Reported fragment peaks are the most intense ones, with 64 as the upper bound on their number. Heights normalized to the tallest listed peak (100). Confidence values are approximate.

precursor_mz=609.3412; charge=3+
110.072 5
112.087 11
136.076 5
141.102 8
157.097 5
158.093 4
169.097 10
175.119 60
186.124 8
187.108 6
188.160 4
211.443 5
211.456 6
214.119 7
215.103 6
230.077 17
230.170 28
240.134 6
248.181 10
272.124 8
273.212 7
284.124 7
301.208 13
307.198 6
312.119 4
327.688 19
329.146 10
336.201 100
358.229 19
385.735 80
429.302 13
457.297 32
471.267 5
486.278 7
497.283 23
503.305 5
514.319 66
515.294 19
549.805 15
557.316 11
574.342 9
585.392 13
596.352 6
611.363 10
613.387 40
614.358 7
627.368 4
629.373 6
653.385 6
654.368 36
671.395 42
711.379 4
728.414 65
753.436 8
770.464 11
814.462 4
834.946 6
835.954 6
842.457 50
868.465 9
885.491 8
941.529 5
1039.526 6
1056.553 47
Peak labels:
175.119,y(1)+
503.305,y(4)+
574.342,y(5)+
671.395,y(6)+
336.201,y(6)++
770.464,y(7)+
385.735,y(7)++
885.491,y(8)+
549.805,y(10)++
301.208,b(1)+
358.229,b(2)+
457.297,b(3)+
514.319,b(4)+
613.387,b(5)+
728.414,b(6)+
842.457,b(7)+
941.529,b(8)+
1056.553,b(9)+
158.093,y(1)-NH3+
486.278,y(4)-NH3+
557.316,y(5)-NH3+
653.385,y(6)-H2O+
654.368,y(6)-NH3+
327.688,y(6)-NH3++
753.436,y(7)-NH3+
868.465,y(8)-NH3+
1039.526,b(9)-NH3+
273.212,a(1)+
429.302,a(3)+
585.392,a(5)+
814.462,a(7)+
141.102,internal PA-CO
157.097,internal GV
169.097,internal PA
186.124,internal NV-CO
187.108,internal VD-CO
214.119,internal NV
215.103,internal VD
230.077,internal DN
240.134,internal PAA
272.124,internal GVD
329.146,internal VDN
497.283,internal PAATR
112.087,Imm-R-NH3
230.170,tag ion
Suggested sequence: (+229.16)-AGVGVDNVDVPAATRR (99%)
Modified residues: a TMT 6/10/11-plex tag on the N-terminus; Cleavages seen: 13 of 15; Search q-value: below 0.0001; Taxon: Synechococcus elongatus; Neutral mass: 1825.002 Da; Order taken from the database: A13-R15

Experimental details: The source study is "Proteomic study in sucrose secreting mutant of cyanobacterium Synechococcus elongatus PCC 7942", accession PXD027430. Origin (species): Synechococcus elongatus PCC 7942 = FACHB-805. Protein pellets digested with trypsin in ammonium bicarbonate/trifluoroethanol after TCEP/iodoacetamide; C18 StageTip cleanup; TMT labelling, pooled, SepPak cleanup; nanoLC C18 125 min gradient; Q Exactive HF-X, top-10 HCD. Sample details: strain: PCC 7942. Protein cleavage by trypsin.